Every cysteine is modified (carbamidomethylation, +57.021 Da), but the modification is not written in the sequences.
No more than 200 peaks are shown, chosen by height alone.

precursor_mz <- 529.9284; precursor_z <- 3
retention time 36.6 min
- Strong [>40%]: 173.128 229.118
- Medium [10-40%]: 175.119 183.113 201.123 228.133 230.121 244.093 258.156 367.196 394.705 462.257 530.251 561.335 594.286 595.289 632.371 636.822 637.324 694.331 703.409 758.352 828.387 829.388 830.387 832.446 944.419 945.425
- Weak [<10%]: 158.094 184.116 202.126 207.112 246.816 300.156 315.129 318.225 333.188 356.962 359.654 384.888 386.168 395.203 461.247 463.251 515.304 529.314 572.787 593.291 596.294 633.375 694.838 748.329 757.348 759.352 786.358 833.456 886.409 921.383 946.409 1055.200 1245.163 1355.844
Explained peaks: y1 +R = 175.119, y4 +RSP = 515.304, y4^2 = 258.156, y7^2 +SAD = 394.705, y11^2 = 572.787, y13^2 +GA = 636.822, y14^2 +D = 694.331, b2 +SL = 201.123, y1-17 = 158.094, y8-17 = 886.409, b2-18 = 183.113, a2 = 173.128, internal LD = 229.118, internal DGA = 244.093, internal DGAA = 315.129, b2-18 iso1 = 184.116, b2 iso1 = 202.126, y7^2 iso1 = 395.203, y13^2 iso1 = 637.324, y14^2 iso1 = 694.838
Possible peptides:
1) SLDGAAAVDSADRSPR - 90%
PTMs: none; Formula: C63H106N22O26; Calculated mass: 1586.7649 Da; Precursor error: -0.9 ppm; Intensity explained: 45%; Bond coverage: 6 of 15; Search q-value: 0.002; From protein: Protein 4.1 (EPB41, P11171); Protein's organism: Homo sapiens; Observed mass: 1586.763 Da

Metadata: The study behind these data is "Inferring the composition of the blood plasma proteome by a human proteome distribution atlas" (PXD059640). The sample is from Homo sapiens. Digestion: trypsin. Fragmentation was carried out by HCD, with Q Exactive as the instrument.